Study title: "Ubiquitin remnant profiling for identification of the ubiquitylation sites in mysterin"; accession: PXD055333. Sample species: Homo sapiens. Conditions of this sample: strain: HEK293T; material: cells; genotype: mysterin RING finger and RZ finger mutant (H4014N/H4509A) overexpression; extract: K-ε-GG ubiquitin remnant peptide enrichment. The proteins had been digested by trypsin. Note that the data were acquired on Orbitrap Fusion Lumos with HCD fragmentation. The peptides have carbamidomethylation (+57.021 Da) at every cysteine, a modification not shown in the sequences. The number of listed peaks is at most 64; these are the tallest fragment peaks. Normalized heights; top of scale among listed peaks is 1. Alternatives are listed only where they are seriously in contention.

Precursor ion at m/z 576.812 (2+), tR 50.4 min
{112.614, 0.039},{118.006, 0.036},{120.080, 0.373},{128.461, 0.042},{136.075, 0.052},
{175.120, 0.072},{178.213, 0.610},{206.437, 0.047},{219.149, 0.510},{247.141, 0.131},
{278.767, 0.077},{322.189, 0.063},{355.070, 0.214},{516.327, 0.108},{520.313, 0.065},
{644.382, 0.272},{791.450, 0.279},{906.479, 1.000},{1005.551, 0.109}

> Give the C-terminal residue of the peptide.
Arginine [R].

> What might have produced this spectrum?
FVDFQK[GG]VR, 99%

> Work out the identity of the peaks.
{"120.08": "imm. F", "175.12": "y1", "219.15": "a2", "247.14": "b2", "516.33": "y3", "644.38": "y4", "791.45": "y5", "906.48": "y6", "1005.55": "y7"}